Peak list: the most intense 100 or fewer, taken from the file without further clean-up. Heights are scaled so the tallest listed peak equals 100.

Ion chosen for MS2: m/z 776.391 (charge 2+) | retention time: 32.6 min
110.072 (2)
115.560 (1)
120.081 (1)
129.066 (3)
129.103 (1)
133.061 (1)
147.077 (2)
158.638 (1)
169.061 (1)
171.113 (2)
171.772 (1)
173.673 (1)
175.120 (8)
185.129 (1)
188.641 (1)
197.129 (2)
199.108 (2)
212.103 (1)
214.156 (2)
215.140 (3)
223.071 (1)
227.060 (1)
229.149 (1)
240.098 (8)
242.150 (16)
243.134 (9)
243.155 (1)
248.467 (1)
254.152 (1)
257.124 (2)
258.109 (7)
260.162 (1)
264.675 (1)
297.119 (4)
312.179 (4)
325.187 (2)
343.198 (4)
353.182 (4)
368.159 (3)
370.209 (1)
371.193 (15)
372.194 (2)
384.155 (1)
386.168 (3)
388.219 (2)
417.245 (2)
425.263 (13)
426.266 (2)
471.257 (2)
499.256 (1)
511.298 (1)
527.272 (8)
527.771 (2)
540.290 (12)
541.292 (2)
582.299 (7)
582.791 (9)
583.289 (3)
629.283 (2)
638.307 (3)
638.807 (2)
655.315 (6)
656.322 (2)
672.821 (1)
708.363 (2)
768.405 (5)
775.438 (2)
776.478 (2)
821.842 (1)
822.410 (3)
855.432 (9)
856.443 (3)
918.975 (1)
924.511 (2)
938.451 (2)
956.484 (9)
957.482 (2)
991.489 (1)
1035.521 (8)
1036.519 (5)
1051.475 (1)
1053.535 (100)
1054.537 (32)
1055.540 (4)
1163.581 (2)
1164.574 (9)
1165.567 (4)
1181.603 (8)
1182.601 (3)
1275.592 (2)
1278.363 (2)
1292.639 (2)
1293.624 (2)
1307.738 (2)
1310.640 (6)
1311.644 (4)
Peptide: GAIEQPTSLDDLHR, 99%
Elemental formula: C65H106N20O24
Calculated mass: 1550.7689 Da
Intensity explained: 84%
Backbone bonds with an ion: 12 of 13
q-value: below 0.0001
Neutral mass: 1550.767 Da
Residues whose order the peaks leave open: G1-A2
Marked peaks: y9 = 1053.535, y9 isotope = 1054.537, b3 = 242.150, b4 = 371.193, y3 = 425.263, y4 = 540.290, y10-NH3 = 1164.574, internal-IE = 243.134, y8 = 956.484, y7 = 855.432, y10-NH3++ = 582.791, y10 = 1181.603, y9++ = 527.272, internal-EQ-H2O = 240.098, y9-H2O = 1035.521, y1 = 175.120, internal-EQ = 258.109, y10-H2O++ = 582.299, y5 = 655.315, y11 = 1310.640, y6 = 768.405, y9-H2O isotope = 1036.519, y9 2nd isotope = 1055.540, a4 = 343.198, y10-NH3 isotope = 1165.567, b4-H2O = 353.182, y2 = 312.179, y11 isotope = 1311.644, y10-NH3++ isotope = 583.289, y10 isotope = 1182.601, internal-IE-CO = 215.140, b2 = 129.066, y11-H2O = 1292.639, y11-NH3 = 1293.624, y8 isotope = 957.482, y9++ isotope = 527.771, y5 isotope = 656.322, y4 isotope = 541.292, y3 isotope = 426.266, internal-PTSLDD = 629.283, b4 isotope = 372.194, a5 = 471.257, y10-H2O = 1163.581, imm H = 110.072, internal-PT = 199.108, internal-PT-CO = 171.113, a3 = 214.156, b3 isotope = 243.155, internal-AI = 185.129, b5 = 499.256

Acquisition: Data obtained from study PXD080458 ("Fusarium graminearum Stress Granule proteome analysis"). The sample comes from Fusarium graminearum. Experimental condition: extract: stress granule-enriched fraction. Enzyme: trypsin. Instrument used: Q Exactive.